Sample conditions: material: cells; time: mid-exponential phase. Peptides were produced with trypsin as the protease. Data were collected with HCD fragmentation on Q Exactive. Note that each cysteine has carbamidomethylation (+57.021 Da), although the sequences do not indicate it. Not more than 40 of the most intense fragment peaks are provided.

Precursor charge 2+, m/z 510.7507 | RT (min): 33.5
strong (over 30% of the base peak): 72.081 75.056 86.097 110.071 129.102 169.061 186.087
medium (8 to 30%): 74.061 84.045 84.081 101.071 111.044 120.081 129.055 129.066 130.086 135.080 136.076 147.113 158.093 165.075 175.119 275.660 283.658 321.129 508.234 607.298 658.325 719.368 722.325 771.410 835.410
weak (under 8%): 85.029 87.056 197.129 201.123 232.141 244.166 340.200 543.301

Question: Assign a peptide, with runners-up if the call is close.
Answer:
* GQLDVWM(+15.99)R: confident

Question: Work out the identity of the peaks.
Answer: 72.081: V immonium; 84.045: Q-NH3 immonium; 86.097: L/I immonium; 101.071: Q immonium; 158.093: a2; 169.061: b2-NH3; 175.119: y1; 186.087: b2; 508.234: y3; 543.301: y4-CH4SO; 607.298: y4; 658.325: y5-CH4SO; 722.325: y5; 771.410: y6-CH4SO; 835.410: y6